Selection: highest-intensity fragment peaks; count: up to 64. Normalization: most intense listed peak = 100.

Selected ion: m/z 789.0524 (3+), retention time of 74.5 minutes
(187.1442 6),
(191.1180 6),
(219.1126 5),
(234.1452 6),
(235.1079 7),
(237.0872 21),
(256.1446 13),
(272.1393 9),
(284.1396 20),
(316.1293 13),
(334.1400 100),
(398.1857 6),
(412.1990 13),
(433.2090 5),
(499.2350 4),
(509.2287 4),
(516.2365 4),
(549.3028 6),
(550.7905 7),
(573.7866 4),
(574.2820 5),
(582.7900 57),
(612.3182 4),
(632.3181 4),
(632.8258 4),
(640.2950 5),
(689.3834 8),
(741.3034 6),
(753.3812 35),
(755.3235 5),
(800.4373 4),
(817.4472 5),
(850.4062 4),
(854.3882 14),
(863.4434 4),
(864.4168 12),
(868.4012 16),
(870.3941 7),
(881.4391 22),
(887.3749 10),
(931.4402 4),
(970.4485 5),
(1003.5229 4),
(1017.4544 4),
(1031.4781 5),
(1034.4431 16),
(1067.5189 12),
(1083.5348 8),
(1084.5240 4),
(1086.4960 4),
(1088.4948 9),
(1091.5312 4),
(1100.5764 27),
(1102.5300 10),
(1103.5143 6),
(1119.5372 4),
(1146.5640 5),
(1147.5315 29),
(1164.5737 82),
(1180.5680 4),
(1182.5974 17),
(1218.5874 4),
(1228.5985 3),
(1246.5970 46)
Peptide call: AFC(pam)SFQIYAVPWQGTM(ox)TLSK
Certainty: 70%
Next best: something else, 30%
Ions assigned: 191.1180: a2; 219.1126: b2; 234.1452: y2; 235.1079: int(SF); 256.1446: int(PW-CO); 284.1396: int(PW); 412.1990: int(PWQ); 550.7905: y10-CH4SO 2+; 573.7866: y10-H2O 2+; 574.2820: y10-NH3 2+; 582.7900: y10 2+; 632.3181: y11 2+; 632.8258: y11 2+ isotope; 689.3834: y7-CH4SO; 753.3812: y7; 755.3235: b6; 817.4472: y8-CH4SO; 864.4168: y8-NH3; 868.4012: b7; 881.4391: y8; 1003.5229: y9-CH4SO; 1067.5189: y9; 1100.5764: y10-CH4SO; 1146.5640: y10-H2O; 1164.5737: y10

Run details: Origin (species): Homo sapiens. Recorded for this sample: health: colorectal cancer. Proteins were subjected to digestion with trypsin. Fragmentation was carried out by HCD, with Q Exactive as the instrument.